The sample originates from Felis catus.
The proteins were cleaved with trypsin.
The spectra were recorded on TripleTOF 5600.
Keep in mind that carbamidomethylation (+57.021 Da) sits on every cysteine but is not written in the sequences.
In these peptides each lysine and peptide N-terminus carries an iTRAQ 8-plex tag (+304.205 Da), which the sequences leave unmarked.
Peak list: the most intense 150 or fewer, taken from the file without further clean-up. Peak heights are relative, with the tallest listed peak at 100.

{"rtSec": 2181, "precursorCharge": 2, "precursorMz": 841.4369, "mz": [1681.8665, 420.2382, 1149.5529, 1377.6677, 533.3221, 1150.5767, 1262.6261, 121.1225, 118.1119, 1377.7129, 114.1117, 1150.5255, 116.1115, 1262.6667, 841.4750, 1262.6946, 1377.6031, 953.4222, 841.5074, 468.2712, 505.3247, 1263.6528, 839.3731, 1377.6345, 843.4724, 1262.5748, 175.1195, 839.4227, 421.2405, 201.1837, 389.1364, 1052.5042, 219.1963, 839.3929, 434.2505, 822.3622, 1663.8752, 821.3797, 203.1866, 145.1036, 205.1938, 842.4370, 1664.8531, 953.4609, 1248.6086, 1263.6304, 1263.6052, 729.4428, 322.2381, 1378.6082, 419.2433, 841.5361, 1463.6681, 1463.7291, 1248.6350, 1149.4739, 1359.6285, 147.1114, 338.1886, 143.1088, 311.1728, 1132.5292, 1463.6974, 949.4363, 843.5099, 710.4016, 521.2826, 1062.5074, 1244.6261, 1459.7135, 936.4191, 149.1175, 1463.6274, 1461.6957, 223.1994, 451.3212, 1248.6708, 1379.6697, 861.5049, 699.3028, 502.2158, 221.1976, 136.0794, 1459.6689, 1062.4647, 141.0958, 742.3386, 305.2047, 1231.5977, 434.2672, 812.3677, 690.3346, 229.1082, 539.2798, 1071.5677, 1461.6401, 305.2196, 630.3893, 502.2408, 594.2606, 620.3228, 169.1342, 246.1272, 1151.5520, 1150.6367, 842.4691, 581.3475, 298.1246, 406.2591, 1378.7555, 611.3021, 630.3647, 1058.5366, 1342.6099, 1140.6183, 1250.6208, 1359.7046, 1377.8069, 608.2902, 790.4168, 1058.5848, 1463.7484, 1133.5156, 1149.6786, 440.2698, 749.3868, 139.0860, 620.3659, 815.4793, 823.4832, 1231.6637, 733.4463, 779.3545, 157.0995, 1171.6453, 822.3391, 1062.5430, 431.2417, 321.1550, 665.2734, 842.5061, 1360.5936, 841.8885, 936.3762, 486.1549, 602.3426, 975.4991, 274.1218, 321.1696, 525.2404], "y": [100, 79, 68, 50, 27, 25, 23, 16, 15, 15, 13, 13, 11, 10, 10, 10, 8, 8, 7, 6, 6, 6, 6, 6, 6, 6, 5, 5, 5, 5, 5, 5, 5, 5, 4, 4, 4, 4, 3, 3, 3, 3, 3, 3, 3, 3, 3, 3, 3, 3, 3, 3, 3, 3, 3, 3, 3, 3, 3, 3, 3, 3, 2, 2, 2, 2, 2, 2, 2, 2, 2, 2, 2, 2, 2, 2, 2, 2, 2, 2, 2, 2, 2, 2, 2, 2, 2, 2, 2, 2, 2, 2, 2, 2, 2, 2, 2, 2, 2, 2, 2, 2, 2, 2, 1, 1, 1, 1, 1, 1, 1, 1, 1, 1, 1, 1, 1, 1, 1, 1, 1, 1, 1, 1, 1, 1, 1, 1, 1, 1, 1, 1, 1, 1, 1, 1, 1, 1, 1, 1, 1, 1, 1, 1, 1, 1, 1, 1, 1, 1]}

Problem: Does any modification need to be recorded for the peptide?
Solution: No, there is none to report.

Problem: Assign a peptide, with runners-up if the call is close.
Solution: DIPVNPMCIYR
Posterior probability: 99%

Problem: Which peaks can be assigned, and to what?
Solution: 175.1195: y1, 338.1886: y2, 611.3021: y4, 742.3386: y5, 839.3929: y6, 953.4222: y7, 1052.5042: y8, 1149.5529: y9, 1262.6261: y10, 420.2382: b1, 533.3221: b2, 630.3647: b3, 729.4428: b4, 843.4724: b5, 1071.5677: b7, 1231.5977: b8, 321.1550: y2-17, 594.2606: y4-17, 822.3622: y6-17, 936.4191: y7-17, 1132.5292: y9-17, 505.3247: a2, 1681.8665: p, 311.1728: int. PVN, 502.2158: int. PMCI, 665.2734: int. PMCIY, 114.1117: reporter, 116.1115: reporter, 118.1119: reporter, 121.1225: reporter, 421.2405: b1 isotope

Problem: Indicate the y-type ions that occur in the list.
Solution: y1, y2, y4, y5, y6, y7, y8, y9 and y10.

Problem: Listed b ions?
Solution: b1, b2, b3, b4, b5, b7 and b8.

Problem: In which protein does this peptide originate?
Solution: Antithrombin-III (SERPINC1, P41361, Bos taurus), residues 47 to 57 (not unique: other genes encoding it, 1).